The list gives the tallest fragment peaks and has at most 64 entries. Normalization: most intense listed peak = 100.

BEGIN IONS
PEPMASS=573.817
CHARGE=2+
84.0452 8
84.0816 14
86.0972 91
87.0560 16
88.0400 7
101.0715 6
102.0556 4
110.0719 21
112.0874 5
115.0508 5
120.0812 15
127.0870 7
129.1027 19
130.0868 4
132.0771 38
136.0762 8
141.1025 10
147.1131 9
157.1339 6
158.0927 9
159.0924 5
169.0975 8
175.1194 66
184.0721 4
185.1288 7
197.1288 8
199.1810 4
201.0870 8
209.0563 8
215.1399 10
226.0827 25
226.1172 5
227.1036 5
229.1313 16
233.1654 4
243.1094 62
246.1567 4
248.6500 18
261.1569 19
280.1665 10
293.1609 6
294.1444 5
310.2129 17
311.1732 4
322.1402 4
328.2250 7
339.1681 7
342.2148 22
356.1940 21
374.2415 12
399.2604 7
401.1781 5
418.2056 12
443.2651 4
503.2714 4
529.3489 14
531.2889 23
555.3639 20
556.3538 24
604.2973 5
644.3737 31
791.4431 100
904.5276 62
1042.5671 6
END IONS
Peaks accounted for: 175.1194 y1+ +R, 418.2056 y3+ +NE, 531.2889 y4+ +I, 644.3737 y5+ +L, 791.4431 y6+ +F, 904.5276 y7+ +I, 243.1094 b2+ +NQ, 356.1940 b3+ +I, 158.0927 y1-NH3+, 401.1781 y3-NH3+, 226.0827 b2-NH3+, 339.1681 b3-NH3+, 87.0560 a1+, 374.2415 int. IFL, 84.0452 Imm-E-H2O, 86.0972 Imm-L/I, 101.0715 Imm-Q, 102.0556 Imm-E, 112.0874 Imm-R-NH3, 120.0812 Imm-F
Interpretation: NQIFLINER, probability 99%
Molecular formula: C51H83N15O15; Calculated mass: 1145.6193 Da; Cleavages seen: 6 of 8; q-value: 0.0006

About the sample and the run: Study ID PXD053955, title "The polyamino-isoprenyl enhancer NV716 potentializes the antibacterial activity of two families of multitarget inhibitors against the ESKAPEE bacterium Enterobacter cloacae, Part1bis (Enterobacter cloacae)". Sample origin: Enterobacter cloacae. The digest was prepared with trypsin. Instrument: Q Exactive Plus. Fragment peaks have been charge-reduced to 1+ wherever their charge could be determined.